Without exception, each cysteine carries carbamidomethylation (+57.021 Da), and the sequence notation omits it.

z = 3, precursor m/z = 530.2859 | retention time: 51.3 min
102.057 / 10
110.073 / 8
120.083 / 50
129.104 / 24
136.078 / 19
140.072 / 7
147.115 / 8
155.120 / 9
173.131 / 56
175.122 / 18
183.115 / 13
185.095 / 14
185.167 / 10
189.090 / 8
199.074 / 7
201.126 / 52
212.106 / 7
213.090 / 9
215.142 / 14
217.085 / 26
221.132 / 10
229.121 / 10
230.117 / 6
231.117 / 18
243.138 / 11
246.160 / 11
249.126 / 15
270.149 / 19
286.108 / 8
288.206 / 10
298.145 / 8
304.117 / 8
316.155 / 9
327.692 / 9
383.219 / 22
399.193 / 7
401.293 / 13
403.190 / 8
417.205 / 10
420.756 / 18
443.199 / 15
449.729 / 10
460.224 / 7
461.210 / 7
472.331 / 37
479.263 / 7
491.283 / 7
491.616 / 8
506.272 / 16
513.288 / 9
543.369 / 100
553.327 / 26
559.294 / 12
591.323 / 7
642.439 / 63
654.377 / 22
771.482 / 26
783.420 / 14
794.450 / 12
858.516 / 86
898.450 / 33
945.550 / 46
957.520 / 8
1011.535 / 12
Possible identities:
* QTFTVIDETGIHAR selected as M+1 (90%)
Modified residues: none | Formula: C69H110N20O23 | Share of listed intensity explained: 26% | Bonds covered: 9 of 13 | Measured neutral mass: 1587.836 Da (M+1 peak) | Order taken from the database: Q1-T2, F3-V5, G10-I11
Identified fragments:
mz,ion
120.083,immonium F
898.450,y8+
553.327,y5+
383.219,y3+
654.377,y6+
175.122,y1+
506.272,y9++
783.420,y7+
1011.535,y9+
559.294,b5-H2O+
246.160,y2+
449.729,y8++
102.057,immonium E
213.090,b2-NH3+
327.692,y6++
110.073,immonium H
460.224,b4-H2O+
212.106,b2-H2O+
461.210,b4-NH3+
230.117,b2+
Another precursor seems to contribute: LSSEVAAILR (2+, m/z 529.82): b2+ 201.126, y2+ 288.206, y3+ 401.293, b4+ 417.205, y4+ 472.331, y5+ 543.369, y6+ 642.439, y7+ 771.482, y8+ 858.516, y9+ 945.550

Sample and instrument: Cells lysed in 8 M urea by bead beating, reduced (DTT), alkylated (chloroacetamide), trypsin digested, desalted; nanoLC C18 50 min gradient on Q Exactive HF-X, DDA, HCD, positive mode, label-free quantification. The sample: material: bacterial cells; medium: meat simulation medium; time: exponential growth phase. Peptides were generated by digestion with trypsin. Acquisition: HCD on Q Exactive HF-X.